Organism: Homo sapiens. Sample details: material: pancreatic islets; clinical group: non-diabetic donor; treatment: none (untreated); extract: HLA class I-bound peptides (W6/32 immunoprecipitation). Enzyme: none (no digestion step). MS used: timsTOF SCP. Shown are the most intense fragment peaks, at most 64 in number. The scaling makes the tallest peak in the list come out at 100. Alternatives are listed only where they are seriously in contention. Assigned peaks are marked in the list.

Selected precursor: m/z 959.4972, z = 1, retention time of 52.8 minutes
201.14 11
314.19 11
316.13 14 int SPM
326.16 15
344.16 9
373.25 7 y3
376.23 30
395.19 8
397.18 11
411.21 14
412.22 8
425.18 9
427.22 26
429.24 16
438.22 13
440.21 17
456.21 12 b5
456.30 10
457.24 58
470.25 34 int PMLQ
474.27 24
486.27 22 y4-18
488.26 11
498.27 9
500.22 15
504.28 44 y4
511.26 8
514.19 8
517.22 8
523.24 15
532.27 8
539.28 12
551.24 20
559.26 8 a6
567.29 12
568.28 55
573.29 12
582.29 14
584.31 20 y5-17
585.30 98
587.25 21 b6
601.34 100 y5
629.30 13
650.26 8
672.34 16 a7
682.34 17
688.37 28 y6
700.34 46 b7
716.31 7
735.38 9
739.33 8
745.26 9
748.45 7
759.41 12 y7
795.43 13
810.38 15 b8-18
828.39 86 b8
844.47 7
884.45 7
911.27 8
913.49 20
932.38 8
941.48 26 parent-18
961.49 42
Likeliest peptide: EAASPMLQI
P(correct): 0.99
Elemental formula: C41H70N10O14S
Calculated mass: 958.4794 Da
Precursor error: +11.0 ppm
Intensity explained: 40%
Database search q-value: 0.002
Protein match: Cytoplasmic dynein 1 heavy chain 1 (DYNC1H1, Q14204)
Location: 2407-2415
Taxon: Homo sapiens
Residues whose order the peaks leave open: E1-A2